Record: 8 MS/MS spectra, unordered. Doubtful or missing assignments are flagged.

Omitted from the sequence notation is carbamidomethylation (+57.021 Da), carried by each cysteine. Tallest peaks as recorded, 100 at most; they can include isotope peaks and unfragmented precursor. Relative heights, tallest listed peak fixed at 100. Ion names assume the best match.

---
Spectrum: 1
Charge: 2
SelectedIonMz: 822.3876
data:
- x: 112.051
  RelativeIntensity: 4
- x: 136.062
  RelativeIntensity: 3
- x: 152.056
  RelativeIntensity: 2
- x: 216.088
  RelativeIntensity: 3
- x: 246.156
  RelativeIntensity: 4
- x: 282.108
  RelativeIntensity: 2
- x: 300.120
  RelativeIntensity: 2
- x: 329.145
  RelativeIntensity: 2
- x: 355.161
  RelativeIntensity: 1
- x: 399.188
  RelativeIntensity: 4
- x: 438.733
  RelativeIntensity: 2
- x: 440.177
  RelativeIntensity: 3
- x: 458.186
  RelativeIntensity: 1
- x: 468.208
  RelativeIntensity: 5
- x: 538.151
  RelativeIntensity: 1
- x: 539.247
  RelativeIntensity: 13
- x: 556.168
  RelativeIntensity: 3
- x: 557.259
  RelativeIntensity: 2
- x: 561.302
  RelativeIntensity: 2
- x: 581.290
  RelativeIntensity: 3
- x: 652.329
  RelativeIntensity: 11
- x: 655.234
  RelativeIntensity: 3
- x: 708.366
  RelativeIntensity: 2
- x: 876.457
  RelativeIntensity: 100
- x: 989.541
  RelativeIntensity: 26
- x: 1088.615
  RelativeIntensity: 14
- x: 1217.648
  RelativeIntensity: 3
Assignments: y2 = 246.156 | y5 = 561.302 | y6 = 708.366 | y8 = 876.457 | y8^2+ = 438.733 | y9 = 989.541 | y10 = 1088.615 | y11 = 1217.648 | b5 = 556.168 | b6 = 655.234 | b4-H3PO4 = 329.145 | b5-H3PO4 = 458.186 | b5-H2O = 538.151 | b6-H3PO4 = 557.259
Likeliest peptide: ASS[Phospho]TEVIPAFSLDAR
Conf.: 0.45
Next best: AS[Phospho]STEVIPAFSLDAR (confidence 0.45); ASST[Phospho]EVIPAFSLDAR (confidence 0.10)
The doubt is over which residue is modified.

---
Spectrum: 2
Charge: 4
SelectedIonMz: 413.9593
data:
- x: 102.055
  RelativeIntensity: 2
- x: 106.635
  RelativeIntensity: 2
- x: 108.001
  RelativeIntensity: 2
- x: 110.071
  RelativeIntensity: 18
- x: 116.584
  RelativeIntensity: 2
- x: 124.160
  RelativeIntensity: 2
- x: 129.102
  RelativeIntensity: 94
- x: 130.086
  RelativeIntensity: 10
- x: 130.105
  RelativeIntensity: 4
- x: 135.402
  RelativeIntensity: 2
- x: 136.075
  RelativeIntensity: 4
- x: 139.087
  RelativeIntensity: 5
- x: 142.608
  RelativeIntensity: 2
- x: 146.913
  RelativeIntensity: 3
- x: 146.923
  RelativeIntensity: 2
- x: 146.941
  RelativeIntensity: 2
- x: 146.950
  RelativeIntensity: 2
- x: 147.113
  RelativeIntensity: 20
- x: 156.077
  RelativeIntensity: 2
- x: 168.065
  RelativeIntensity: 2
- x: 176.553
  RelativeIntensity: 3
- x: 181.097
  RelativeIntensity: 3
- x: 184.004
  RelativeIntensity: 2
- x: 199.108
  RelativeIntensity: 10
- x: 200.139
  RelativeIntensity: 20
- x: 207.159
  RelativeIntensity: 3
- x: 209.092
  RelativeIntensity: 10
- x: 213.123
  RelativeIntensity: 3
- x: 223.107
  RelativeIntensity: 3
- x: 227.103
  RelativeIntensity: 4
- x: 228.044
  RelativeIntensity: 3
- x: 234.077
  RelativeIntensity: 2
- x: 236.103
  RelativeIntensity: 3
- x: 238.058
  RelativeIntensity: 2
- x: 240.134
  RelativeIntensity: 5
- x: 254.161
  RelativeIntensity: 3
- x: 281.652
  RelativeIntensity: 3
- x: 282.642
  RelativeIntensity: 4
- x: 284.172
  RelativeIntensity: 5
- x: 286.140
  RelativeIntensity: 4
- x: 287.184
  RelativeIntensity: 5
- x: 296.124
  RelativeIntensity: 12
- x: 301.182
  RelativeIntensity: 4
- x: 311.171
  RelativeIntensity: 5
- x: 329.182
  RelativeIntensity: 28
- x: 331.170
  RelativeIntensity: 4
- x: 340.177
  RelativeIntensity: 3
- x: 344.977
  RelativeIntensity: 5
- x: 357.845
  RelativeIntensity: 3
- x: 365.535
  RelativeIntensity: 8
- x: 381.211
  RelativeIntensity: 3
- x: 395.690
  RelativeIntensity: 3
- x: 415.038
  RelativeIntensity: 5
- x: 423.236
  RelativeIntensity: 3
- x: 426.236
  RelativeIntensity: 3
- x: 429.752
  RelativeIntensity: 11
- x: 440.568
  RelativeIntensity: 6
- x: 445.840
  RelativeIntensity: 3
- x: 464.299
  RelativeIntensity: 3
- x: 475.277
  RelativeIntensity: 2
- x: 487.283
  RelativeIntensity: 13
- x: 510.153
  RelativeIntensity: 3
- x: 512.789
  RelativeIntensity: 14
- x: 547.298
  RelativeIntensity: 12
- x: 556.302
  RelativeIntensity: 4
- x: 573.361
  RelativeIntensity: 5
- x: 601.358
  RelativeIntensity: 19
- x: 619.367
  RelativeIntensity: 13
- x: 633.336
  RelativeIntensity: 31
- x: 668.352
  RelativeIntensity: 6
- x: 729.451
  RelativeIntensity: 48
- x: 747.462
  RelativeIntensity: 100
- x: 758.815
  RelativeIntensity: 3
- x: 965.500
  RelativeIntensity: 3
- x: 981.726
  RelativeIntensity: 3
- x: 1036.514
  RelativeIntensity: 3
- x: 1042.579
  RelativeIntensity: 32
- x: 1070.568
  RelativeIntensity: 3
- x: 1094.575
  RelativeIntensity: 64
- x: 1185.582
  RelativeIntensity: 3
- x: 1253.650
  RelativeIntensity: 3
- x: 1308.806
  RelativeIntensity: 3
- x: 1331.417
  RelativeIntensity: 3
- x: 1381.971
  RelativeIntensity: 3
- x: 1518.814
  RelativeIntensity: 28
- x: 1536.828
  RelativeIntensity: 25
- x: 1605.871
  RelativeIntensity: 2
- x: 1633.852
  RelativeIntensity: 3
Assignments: y1 = 147.113 | y2 = 284.172 | y6 = 747.462 | y8^2+ = 487.283 | b2 = 200.139 | b3 = 329.182 | b4 = 426.236 | y1-H2O = 129.102 | y1-NH3 = 130.086 | y7-H2O^2+ = 429.752 | y9-H3PO4 = 1042.579 | b3-H2O = 311.171 | b7-H3PO4^2+ = 340.177 | int. PRPL = 464.299 | int. PRPLH = 601.358 | immonium E = 102.055 | immonium H = 110.071 | y1-H2O isotope = 130.105
Likeliest peptide: AKEPSS[Phospho]PEPRPLHK
Conf.: 0.90
Next best: AKEPS[Phospho]SPEPRPLHK (confidence 0.05)
The doubt is over which residue is modified.

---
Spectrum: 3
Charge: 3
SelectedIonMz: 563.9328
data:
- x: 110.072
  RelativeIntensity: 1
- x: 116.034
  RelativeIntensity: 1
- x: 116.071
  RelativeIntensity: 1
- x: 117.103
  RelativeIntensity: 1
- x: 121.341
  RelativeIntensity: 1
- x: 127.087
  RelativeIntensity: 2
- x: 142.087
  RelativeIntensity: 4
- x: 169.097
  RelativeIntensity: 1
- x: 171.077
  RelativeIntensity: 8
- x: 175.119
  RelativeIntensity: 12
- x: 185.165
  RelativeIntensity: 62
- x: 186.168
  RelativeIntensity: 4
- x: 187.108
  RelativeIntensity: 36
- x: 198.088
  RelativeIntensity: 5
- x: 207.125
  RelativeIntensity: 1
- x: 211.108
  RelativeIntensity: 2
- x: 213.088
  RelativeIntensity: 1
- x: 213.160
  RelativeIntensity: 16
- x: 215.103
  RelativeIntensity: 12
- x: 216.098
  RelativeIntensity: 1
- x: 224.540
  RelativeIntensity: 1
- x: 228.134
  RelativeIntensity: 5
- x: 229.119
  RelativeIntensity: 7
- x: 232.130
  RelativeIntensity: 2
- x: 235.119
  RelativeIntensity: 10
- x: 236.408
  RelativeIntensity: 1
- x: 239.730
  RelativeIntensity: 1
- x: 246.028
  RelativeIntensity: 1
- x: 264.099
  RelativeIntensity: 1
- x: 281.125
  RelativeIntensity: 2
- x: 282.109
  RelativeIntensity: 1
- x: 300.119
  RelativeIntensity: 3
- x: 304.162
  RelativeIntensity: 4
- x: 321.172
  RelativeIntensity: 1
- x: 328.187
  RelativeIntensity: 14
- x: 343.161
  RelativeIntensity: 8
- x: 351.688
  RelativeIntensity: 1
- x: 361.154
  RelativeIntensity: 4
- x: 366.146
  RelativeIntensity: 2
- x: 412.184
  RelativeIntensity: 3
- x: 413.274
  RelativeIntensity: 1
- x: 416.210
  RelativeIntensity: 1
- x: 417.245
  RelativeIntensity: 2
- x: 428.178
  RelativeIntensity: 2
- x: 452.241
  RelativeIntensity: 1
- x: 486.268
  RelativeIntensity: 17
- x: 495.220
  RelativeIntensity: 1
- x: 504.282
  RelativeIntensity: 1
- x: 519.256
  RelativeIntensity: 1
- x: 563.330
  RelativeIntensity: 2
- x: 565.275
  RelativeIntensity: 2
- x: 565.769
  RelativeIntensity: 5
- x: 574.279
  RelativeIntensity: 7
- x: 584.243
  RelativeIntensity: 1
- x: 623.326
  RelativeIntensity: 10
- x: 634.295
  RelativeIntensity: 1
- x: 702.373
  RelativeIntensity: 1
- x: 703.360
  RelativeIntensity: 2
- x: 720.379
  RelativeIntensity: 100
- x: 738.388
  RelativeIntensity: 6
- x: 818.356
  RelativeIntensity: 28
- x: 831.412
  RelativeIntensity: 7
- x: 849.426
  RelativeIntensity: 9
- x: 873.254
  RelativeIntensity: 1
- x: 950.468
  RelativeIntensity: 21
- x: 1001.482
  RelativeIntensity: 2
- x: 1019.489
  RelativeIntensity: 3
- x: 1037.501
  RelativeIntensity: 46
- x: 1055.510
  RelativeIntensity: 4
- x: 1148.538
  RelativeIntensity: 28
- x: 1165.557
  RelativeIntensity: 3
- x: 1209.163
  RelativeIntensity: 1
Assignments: y1 = 175.119 | y2 = 304.162 | y3 = 417.245 | y4 = 584.243 | y5^2+ = 361.154 | y6 = 818.356 | b2 = 213.160 | b3 = 328.187 | y4-H3PO4 = 486.268 | y5-H3PO4 = 623.326 | y6-H3PO4 = 720.379 | y7-H3PO4 = 849.426 | y8-H3PO4 = 950.468 | y9-H3PO4 = 1037.501 | y9-H3PO4^2+ = 519.256 | y10-H3PO4 = 1165.557 | a2 = 185.165 | int. DV-CO = 187.108 | int. QS-H2O = 198.088 | int. PH-CO = 207.125 | int. DV = 215.103 | int. QS = 216.098 | int. VQ = 228.134 | int. ID = 229.119 | int. PH = 235.119 | int. DVQ = 343.161 | immonium H = 110.072 | a2 isotope = 186.168
Likeliest peptide: VIDVQSTEPHS[Phospho]LER
Conf.: 0.99
Source protein: Ragulator complex protein LAMTOR1 (A0A913XM20); Residues: 70-83; Taxon: Exaiptasia diaphana

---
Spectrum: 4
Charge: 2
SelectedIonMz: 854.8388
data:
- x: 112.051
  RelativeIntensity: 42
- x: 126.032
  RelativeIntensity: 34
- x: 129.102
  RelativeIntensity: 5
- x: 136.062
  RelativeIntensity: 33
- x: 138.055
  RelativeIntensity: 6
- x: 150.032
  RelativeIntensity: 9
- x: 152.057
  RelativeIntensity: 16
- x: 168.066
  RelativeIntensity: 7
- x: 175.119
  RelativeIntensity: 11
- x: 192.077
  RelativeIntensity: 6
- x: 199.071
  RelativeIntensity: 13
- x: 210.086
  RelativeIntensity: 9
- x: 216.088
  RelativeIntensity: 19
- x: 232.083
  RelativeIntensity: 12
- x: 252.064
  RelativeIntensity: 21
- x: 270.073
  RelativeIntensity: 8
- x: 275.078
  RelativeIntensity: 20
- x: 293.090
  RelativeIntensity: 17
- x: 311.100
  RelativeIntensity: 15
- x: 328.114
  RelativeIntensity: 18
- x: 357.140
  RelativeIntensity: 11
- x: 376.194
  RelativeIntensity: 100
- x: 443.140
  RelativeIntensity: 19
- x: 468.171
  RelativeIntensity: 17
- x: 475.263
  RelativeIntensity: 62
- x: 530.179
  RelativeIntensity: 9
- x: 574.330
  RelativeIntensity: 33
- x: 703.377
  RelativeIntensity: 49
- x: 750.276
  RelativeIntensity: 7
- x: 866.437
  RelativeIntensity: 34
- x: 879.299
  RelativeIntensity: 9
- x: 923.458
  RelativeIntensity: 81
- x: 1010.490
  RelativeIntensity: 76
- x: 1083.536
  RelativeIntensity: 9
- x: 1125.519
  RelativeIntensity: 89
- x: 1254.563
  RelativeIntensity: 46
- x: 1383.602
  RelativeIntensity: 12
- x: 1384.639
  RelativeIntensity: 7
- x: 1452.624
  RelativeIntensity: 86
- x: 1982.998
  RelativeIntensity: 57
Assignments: y1 = 175.119 | y3 = 376.194 | y4 = 475.263 | y5 = 574.330 | y6 = 703.377 | y7 = 866.437 | y8 = 923.458 | y9 = 1010.490 | y10 = 1125.519 | y11 = 1254.563 | y12 = 1383.602 | y13-H2O = 1452.624 | b4-H3PO4 = 357.140
Likeliest peptide: AS[Phospho]SEEDSGYEVVSNR
Conf.: 0.50
Next best: ASS[Phospho]EEDSGYEVVSNR (confidence 0.50)
The doubt is over which residue is modified.
Source protein: PH domain-containing protein (A0A913XBG1); Residues: 119-133; Taxon: Exaiptasia diaphana

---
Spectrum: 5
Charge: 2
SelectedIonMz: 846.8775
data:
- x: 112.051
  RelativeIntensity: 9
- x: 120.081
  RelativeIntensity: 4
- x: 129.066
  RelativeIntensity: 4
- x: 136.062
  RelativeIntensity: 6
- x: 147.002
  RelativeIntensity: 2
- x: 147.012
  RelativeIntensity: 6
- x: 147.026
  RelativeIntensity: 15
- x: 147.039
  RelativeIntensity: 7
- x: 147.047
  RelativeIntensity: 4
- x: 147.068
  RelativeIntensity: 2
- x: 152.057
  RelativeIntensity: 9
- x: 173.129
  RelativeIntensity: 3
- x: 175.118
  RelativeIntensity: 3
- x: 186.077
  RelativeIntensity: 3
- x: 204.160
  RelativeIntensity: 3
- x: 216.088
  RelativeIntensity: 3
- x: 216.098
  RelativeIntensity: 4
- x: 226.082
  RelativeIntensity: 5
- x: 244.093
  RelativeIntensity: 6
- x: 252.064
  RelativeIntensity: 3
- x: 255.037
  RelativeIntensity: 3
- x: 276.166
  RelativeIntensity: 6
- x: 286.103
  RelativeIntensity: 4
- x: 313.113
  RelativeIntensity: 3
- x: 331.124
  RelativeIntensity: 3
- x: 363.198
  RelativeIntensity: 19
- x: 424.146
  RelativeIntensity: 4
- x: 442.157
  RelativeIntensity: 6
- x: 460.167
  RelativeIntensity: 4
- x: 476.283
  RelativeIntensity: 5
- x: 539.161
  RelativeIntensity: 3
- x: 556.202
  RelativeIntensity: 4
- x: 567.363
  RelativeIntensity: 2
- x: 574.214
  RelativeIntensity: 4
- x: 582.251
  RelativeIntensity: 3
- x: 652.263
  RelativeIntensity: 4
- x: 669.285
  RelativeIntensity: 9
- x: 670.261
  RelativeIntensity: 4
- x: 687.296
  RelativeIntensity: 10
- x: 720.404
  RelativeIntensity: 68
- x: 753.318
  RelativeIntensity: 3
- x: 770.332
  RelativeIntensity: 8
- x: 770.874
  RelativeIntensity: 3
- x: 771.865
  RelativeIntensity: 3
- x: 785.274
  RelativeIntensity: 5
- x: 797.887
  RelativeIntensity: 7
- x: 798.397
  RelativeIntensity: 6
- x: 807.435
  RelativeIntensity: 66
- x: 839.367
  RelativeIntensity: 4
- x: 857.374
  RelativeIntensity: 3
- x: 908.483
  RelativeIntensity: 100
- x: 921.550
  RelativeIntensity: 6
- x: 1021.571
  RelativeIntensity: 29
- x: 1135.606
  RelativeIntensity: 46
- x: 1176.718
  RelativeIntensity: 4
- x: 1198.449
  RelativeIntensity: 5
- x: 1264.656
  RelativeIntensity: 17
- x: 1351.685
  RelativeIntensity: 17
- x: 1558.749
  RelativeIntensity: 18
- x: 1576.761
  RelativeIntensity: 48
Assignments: y1 = 175.118 | y2 = 276.166 | y3 = 363.198 | y4 = 476.283 | y6 = 720.404 | y7 = 807.435 | y8 = 908.483 | y9 = 1021.571 | y10 = 1135.606 | y11 = 1264.656 | y12 = 1351.685 | b2 = 255.037 | b7 = 785.274 | b3-H3PO4 = 244.093 | b4-H3PO4 = 331.124 | b5-H3PO4 = 460.167 | b6-H3PO4 = 574.214 | b7-H3PO4 = 687.296 | prec-H3PO4^2+ = 797.887 | immonium F = 120.081
Likeliest peptide: S[Phospho]SSSENLTSPFLSTR
Conf.: 0.65
Next best: SS[Phospho]SSENLTSPFLSTR (confidence 0.30)
The doubt is over which residue is modified.
Source protein: Zinc finger ZZ-type and EF-hand domain-containing protein 1-like (A0A913YLI2); Residues: 1435-1449; Taxon: Exaiptasia diaphana

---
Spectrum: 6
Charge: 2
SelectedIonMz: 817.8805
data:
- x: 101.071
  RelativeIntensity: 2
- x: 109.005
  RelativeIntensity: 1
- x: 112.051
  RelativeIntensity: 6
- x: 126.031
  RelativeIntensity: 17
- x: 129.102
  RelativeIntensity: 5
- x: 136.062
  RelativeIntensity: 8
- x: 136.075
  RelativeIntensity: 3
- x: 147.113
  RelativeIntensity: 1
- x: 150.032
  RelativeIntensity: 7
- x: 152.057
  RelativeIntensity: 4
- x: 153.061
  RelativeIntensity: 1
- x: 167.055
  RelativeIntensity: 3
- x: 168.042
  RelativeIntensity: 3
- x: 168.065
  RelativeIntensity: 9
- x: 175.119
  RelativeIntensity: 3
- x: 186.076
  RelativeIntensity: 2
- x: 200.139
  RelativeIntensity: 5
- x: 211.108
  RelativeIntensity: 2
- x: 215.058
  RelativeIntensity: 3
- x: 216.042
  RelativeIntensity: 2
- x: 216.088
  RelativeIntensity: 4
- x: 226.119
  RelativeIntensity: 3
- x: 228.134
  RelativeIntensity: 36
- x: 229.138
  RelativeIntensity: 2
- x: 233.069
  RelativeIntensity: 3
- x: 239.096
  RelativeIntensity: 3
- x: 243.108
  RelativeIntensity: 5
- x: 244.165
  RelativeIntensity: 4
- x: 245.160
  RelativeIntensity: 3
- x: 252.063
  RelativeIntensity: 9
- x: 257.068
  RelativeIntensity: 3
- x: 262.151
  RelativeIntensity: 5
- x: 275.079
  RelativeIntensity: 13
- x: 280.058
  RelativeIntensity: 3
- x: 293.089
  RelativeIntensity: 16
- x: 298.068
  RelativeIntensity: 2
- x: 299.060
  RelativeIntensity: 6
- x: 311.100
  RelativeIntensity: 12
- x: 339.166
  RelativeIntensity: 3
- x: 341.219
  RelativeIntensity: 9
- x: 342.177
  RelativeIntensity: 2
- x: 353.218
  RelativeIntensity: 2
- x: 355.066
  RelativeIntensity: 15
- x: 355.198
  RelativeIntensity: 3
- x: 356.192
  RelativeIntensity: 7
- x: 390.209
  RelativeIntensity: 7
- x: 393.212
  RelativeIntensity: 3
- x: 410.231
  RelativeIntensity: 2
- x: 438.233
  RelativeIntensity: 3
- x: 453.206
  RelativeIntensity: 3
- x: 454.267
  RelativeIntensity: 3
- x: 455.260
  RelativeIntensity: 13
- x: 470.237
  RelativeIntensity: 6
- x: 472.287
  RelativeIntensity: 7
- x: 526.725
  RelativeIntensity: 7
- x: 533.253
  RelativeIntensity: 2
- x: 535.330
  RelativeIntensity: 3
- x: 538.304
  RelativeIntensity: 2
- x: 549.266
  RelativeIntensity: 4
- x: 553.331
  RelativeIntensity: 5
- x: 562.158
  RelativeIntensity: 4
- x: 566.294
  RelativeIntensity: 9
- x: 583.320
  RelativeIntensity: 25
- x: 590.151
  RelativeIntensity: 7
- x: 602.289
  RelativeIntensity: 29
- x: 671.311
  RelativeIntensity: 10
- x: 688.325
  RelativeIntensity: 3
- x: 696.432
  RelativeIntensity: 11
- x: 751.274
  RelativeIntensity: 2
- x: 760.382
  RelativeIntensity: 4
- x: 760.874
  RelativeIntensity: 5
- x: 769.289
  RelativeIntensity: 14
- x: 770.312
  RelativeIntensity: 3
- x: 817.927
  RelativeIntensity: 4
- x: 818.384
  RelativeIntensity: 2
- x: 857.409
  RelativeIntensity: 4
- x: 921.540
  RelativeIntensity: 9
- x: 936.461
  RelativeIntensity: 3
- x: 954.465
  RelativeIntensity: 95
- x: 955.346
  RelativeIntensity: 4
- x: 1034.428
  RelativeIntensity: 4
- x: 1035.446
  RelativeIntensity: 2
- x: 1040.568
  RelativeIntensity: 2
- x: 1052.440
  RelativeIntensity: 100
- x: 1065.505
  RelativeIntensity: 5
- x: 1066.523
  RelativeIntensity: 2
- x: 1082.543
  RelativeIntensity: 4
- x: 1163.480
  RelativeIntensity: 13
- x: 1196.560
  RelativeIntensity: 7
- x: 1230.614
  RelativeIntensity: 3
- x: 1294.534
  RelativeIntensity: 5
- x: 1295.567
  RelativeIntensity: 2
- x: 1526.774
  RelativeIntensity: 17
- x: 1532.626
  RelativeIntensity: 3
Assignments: y1 = 175.119 | y2 = 262.151 | y3 = 390.209 | y5 = 602.289 | y6 = 769.289 | y9 = 1052.440 | y9^2+ = 526.725 | y11 = 1294.534 | b2 = 228.134 | b3 = 341.219 | b4 = 455.260 | b5 = 583.320 | y6-H3PO4 = 671.311 | y6-H2O = 751.274 | y8-H3PO4 = 857.409 | y9-H3PO4 = 954.465 | y9-H2O = 1034.428 | y10-NH3 = 1163.480 | y11-H3PO4 = 1196.560 | b2-NH3 = 211.108 | b4-NH3 = 438.233 | b5-NH3 = 566.294 | a2 = 200.139 | int. QP = 226.119 | int. NQ = 243.108 | int. NLN = 342.177 | int. LNQ = 356.192 | int. NLNQ = 470.237 | immonium Q = 101.071 | b2 isotope = 229.138
Likeliest peptide: LNLNQPSVS[Phospho]PDQSR
Conf.: 0.99
Source protein: Bromodomain adjacent to zinc finger domain protein 1A (A0A913WVV6); Residues: 675-688; Taxon: Exaiptasia diaphana

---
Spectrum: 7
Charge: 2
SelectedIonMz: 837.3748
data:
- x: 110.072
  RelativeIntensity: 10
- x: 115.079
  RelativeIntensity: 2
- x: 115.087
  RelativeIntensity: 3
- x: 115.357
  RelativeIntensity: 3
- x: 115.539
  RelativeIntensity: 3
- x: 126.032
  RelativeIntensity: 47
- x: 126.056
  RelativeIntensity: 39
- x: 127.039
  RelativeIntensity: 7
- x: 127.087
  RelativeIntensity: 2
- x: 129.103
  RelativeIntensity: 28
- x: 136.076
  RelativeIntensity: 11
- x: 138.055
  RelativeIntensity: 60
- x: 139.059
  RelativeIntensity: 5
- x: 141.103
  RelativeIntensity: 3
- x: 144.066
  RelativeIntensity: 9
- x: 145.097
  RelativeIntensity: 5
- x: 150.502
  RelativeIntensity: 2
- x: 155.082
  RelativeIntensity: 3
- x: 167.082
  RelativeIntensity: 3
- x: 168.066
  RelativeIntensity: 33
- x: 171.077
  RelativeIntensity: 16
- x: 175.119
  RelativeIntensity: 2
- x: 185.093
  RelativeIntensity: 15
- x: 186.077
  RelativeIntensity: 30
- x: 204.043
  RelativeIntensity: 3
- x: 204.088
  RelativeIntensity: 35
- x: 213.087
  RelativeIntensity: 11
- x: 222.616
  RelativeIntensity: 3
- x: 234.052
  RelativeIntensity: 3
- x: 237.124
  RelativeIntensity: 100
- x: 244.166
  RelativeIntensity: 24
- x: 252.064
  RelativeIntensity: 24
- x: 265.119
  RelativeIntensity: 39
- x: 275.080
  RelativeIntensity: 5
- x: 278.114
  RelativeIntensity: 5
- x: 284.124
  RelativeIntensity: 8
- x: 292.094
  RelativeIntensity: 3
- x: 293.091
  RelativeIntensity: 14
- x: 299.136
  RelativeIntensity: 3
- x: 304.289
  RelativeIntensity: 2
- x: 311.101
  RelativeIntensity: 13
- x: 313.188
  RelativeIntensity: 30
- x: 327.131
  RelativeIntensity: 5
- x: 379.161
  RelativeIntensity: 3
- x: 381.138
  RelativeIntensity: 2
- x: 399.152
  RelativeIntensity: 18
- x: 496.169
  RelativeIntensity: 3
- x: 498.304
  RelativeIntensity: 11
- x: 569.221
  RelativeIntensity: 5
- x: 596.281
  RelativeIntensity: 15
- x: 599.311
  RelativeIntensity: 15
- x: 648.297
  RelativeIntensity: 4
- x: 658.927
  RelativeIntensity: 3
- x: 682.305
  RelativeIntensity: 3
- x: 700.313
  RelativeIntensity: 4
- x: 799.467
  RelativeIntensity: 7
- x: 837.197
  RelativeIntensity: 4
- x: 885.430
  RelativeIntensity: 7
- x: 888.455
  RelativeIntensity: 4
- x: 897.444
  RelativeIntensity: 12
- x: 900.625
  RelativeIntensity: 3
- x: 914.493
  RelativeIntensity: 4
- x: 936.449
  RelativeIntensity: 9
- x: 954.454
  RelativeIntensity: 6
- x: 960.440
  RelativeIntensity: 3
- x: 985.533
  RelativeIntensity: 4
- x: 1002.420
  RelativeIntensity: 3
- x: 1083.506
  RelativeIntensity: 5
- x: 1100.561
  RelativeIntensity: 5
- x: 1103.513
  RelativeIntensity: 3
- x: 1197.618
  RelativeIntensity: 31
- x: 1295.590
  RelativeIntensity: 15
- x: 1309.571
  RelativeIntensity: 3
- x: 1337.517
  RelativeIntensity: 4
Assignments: y2 = 244.166 | y5 = 596.281 | y8 = 897.444 | y10 = 1083.506 | y12 = 1295.590 | y12^2+ = 648.297 | b2 = 265.119 | b3 = 379.161 | y1-H2O = 129.103 | y3-H3PO4 = 313.188 | y5-H3PO4 = 498.304 | y8-H3PO4 = 799.467 | y9-H3PO4 = 914.493 | y10-H3PO4 = 985.533 | y11-H3PO4 = 1100.561 | y12-H3PO4 = 1197.618 | y12-H3PO4^2+ = 599.311 | a2 = 237.124 | int. PDA = 284.124 | int. NPD = 327.131 | int. PDAD = 399.152 | immonium Y = 136.076
Likeliest peptide: TYNPDADSTIGKS[Phospho]PK
Conf.: 0.99
Source protein: Nop domain-containing protein (A0A913YJG0); Residues: 370-384; Taxon: Exaiptasia diaphana

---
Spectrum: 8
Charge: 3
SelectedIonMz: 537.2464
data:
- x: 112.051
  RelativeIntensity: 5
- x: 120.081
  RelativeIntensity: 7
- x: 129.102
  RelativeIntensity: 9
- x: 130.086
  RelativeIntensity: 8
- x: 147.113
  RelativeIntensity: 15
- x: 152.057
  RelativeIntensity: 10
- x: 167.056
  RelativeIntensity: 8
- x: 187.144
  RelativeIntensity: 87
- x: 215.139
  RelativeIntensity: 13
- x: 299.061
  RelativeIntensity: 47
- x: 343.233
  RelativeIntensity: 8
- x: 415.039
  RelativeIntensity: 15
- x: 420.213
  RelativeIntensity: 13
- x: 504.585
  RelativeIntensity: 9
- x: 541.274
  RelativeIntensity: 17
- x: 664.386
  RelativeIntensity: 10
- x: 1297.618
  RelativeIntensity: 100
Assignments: y1 = 147.113 | y3 = 343.233 | y6 = 664.386 | y10^2+ = 541.274 | b2 = 215.139 | y1-H2O = 129.102 | y1-NH3 = 130.086 | y12-H3PO4 = 1297.618 | a2 = 187.144 | prec-H3PO4^3+ = 504.585 | immonium F = 120.081
Likeliest peptide: TIS[Phospho]FSESNPHSPVK
Conf.: 0.70
Next best: TISFSES[Phospho]NPHSPVK (confidence 0.10); TISFS[Phospho]ESNPHSPVK (confidence 0.05)
The doubt is over which residue is modified.
Source protein: C2 domain-containing protein (A0A913Y139); Residues: 948-961; Taxon: Exaiptasia diaphana

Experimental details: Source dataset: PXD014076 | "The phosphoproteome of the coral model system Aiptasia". The sample material stems from Exaiptasia diaphana. Phosphoproteomics of the sea anemone Aiptasia comparing aposymbiotic (symbiont-free) and symbiotic anemones. Urea lysis, FASP trypsin/Lys-C digestion, high pH reversed-phase fractionation, TiO2 phosphopeptide enrichment, nanoLC on C18 with Q Exactive HF (DDA) or Orbitrap Fusion Lumos (DIA). The protein sample was treated with trypsin for digestion. These are deconvoluted peaks, so an ion of higher charge, the precursor included, can appear at its 1+ m/z.